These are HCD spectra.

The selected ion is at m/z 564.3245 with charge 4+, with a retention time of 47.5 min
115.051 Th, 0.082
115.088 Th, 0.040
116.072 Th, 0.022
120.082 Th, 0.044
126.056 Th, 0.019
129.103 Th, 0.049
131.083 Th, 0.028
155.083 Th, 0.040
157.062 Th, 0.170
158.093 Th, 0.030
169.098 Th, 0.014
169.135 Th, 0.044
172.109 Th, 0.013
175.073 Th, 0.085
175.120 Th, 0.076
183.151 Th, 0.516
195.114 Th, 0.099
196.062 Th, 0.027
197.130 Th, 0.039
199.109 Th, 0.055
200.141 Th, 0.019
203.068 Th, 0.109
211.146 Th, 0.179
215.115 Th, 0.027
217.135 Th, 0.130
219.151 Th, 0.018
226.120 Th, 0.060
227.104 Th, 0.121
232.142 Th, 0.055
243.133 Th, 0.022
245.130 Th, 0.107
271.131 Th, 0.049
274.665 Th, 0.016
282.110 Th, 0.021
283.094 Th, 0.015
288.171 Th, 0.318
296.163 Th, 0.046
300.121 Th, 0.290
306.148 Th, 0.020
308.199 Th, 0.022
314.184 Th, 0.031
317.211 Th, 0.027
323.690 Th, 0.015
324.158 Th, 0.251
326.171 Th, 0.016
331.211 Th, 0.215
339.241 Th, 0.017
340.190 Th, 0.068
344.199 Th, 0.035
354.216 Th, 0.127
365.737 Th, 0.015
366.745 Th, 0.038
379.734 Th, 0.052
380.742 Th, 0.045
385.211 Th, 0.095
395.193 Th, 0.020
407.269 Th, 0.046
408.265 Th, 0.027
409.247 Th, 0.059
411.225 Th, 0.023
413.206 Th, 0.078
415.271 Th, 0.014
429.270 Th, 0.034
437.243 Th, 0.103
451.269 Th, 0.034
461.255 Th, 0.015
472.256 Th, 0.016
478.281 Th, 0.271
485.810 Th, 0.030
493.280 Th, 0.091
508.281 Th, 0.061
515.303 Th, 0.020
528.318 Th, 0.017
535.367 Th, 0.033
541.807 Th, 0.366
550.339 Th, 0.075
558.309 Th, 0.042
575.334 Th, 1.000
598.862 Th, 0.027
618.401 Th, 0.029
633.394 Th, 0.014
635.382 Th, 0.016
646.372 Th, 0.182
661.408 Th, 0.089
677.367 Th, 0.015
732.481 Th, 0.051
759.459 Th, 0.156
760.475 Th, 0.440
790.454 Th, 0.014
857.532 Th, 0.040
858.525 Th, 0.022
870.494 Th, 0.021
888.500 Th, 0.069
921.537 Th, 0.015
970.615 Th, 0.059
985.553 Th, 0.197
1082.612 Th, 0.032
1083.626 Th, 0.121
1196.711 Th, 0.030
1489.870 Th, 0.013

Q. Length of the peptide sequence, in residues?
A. Residue count: 22.

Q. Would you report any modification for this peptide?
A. No.

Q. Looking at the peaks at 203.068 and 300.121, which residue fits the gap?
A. Observed 97.053, residue mass 97.053, matched to proline (P).

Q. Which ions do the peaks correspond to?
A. immonium F 120.082; int. PG 155.083; y(1)-NH3 158.093; int. AP 169.098; int. PV-CO 169.135; a(2) 175.073; y(1) 175.120; int. PI-CO 183.151; int. PP 195.114; int. PV 197.130; int. PE-CO 199.109; int. AK 200.141; b(2) 203.068; int. PI 211.146; y(2)-NH3 215.115; int. PF-CO 217.135; int. PGA 226.120; int. PE 227.104; y(2) 232.142; int. PF 245.130; b(3)-H2O 282.110; y(5)^2+ 288.171; b(3) 300.121; int. PPE-H2O 306.148; int. PIP 308.199; y(3)-NH3 314.184; y(6)^2+ 323.690; int. PPE 324.158; int. DPI 326.171; y(3) 331.211; int. KPL 339.241; int. PEL 340.190; int. PFV 344.199; int. PGAK 354.216; a(4) 385.211; b(4)-H2O 395.193; int. PLPV 407.269; int. PELA 411.225; b(4) 413.206; int. PPEL 437.243; int. PGAKP 451.269; y(4)-NH3 461.255; y(4) 478.281; y(9)^2+ 493.280; int. PPELA 508.281; y(10)^2+ 541.807; y(5)-NH3 558.309; y(5) 575.334; y(6) 646.372; y(7) 759.459; y(8)-H2O 870.494; y(8) 888.500; y(18)^2+ 921.537; y(9) 985.553; y(10) 1082.612

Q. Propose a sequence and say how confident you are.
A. {"SDPIPGAKPLPVPPELAPFVGR": "99%"}

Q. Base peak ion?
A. m/z: 575.334 | Ion: y(5) | Description: the last 5 residues (PFVGR), charge 1+

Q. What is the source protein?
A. BAR/IMD domain-containing adapter protein 2 (BAIAP2, Q9UQB8), residues 268 to 289.